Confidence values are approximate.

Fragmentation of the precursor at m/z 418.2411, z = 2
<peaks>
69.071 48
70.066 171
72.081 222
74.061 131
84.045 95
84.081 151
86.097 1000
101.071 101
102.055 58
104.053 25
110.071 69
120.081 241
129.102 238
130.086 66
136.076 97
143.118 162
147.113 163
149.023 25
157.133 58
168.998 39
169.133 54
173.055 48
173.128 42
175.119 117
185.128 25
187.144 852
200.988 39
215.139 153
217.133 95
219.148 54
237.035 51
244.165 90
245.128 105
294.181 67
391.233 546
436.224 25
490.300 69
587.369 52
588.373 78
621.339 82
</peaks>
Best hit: TLMVPFK (secure, 99%)
Modifications: none
Precursor error: +0.4 ppm
Explained intensity: 75%
Backbone bonds with an ion: 5 of 6
Residues the ladder does not order: T1-L2
Matched peaks:
70.066 Imm-P
72.081 Imm-V
74.061 a1
84.081 Imm-K-NH3
86.097 Imm-L/I
104.053 Imm-M
120.081 Imm-F
129.102 y1-H2O
130.086 y1-NH3
147.113 y1
187.144 a2
215.139 b2
217.133 int. PF-CO
245.128 int. PF
294.181 y2
391.233 y3
490.300 y4
621.339 y5

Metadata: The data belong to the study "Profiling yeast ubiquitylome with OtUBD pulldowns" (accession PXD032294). The sample under study is from Saccharomyces cerevisiae. Sample details: material: whole cell lysate, affinity pulldown eluate; medium: YPD; time: mid-exponential phase. Proteins were digested with trypsin. The experiment used Q Exactive as its mass spectrometer.